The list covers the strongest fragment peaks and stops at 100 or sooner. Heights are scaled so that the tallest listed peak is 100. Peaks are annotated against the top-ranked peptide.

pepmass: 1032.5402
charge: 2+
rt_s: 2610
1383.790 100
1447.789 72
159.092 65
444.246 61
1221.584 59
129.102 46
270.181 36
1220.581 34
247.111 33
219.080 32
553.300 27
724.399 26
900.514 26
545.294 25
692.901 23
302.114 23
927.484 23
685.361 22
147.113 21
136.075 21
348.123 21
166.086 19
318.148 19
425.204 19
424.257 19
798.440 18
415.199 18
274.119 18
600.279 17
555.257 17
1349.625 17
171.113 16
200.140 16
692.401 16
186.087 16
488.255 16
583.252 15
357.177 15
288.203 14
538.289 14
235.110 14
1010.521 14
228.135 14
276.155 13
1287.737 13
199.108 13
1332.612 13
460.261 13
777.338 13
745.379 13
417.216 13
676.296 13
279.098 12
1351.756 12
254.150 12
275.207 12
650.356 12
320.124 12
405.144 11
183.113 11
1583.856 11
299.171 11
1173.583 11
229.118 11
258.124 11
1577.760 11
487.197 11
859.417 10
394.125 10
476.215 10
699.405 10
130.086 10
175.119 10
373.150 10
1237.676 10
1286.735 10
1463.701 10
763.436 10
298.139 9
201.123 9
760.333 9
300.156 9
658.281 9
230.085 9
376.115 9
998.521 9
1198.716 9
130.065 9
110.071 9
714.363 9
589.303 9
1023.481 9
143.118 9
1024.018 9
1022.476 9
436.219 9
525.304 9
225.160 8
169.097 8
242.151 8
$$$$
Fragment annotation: y1-H2O at 129.102, y1-NH3 at 130.086, a2 at 143.118, y1 at 147.113, b2 at 171.113, b3 at 270.181, y2 at 275.207, b4 at 417.216, b5-CH4SO at 424.257, a5 at 460.261, b5 at 488.255, b6-CH4SO at 553.300, y5 at 650.356, y12-CH4SO^2+ at 692.401, y12-CH4SO^2+ M+1 at 692.901, y12^2+ at 724.399, y6 at 763.436, b10-H2O at 1023.481, precursor-NH3^2+ at 1024.018, y11-CH4SO at 1286.735, y11-CH4SO M+1 at 1287.737, y12-CH4SO at 1383.790, y12 at 1447.789
Peptide matches:
1. GIVM[+15.9949]AEPPTELFIEM[+15.9949]VKK | very high, 99%
PTMs: oxidation on M4 and oxidation on M15 | Molecular formula: C93H154N20O28S2 | Calculated mass: 2063.0683 Da | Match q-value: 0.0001 | Stretches of unproven order: G1-I2, P7-F12, E14-V16
Further peaks fit a co-eluting peptide: IDWANIEPTYNAETPAEK, 2+, precursor 1031.49. Ions: b2 at 229.118, y2 at 276.155, b3 at 415.199, y4 at 444.246, y5 at 545.294, b5 at 600.279, y8 at 859.417, y9 at 1022.476, y11 at 1220.581, y12 at 1349.625

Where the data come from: Material from Prevotella intermedia ATCC 25611 = DSM 20706 was analysed. Sample conditions: strain: ATCC 25611; medium: brain-heart infusion and tryptic soy broth with hemin, vitamin K and cysteine; time: 24 h growth. The enzyme used for digestion was trypsin. The instrument used was Orbitrap Fusion Lumos.